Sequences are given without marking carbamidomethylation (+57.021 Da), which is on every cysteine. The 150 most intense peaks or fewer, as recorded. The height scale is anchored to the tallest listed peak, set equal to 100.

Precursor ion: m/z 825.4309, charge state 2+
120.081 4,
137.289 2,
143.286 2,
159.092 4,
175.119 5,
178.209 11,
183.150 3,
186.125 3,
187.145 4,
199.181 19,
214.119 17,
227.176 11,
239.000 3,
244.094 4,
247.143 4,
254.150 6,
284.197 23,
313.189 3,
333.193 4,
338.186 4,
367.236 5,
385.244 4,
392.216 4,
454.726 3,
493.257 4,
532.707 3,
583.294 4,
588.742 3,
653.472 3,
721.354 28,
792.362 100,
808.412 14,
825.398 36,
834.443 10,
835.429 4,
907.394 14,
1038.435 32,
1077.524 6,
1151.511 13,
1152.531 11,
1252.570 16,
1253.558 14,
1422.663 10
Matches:
1. GGVVFLDQLPMTSTGK: 90%
Modified residues: none
Elemental formula: C73H120N18O23S
Calculated mass: 1648.8494 Da
Precursor error: -1.3 ppm
Share of listed intensity explained: 17%
Protein: Luciferin 4-monooxygenase-like (LOC113493425, A0A7E5VFZ4)
Residues: 503-518
Organism: Trichoplusia ni
Measured neutral mass: 1648.847 Da
Order taken from the database: G1-V3, F5-L6, D7-Q8, P10-M11, S13-K16
What each peak is:
  721.35 y(7)
  214.12 b(3)
  834.44 y(8)
  1077.52 y(10)
  493.26 y(5)
  392.22 y(4)
  120.08 Imm-F
  186.13 a(3)
  313.19 b(4)
Looks chimeric with: LLGLTIMDPNNEYR (2+), giving y(1) 175.12, b(2) 227.18, b(3) 284.20, y(6) 792.36, y(7) 907.39, y(8) 1038.44, y(9) 1151.51, y(10) 1252.57, y(12) 1422.66

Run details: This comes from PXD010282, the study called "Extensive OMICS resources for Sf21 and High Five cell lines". Species in the dataset: Spodoptera frugiperda and Trichoplusia ni. Sample details: strain: High Five; material: cells; extract: tryptic peptides, high pH reversed-phase prefractionated; method: MaxQuant Andromeda peak list, HCD FTMS. Proteolysis: trypsin. Fragment m/z values are singly charged equivalents where a charge could be assigned, and as recorded otherwise.